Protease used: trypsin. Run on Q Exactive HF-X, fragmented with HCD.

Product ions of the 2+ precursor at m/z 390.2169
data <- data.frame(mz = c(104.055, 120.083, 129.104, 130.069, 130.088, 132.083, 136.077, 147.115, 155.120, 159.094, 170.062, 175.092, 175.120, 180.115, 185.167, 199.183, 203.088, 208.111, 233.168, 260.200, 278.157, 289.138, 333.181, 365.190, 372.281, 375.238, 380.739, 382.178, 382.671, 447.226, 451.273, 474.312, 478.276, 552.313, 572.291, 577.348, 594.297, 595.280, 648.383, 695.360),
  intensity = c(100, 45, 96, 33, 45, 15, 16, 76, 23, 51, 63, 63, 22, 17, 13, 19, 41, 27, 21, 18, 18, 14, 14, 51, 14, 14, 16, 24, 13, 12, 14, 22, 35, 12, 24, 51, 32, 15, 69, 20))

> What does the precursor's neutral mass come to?
With 1.00728 as the proton mass, (m/z − 1.00728) × 2 = 778.419 Da.

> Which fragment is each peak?
y1 +K	147.115
y2 +M	278.157
y3 +S	365.190
y4 +I	478.276
y5 +V	577.348
y6 +A	648.383
b2 +MA	203.088
y1-H2O	129.104
y1-NH3	130.088
a2	175.092
imm M	104.055

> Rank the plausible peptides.
MAVISMK
Chance of being right: 99%

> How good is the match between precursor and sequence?
We calculate m/z 390.2113, so the error is +14.3 ppm.

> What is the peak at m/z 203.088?
It is b2 at m/z 203.088: the first 2 residues (MA), charge 1+.

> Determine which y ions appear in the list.
y1, y2, y3, y4, y5 and y6.

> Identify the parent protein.
Small ribosomal subunit protein uS2 (rpsB, A0ABS7V4V1, Leuconostoc gelidum), residues 1 to 7 (other genes whose proteins hold it: 4).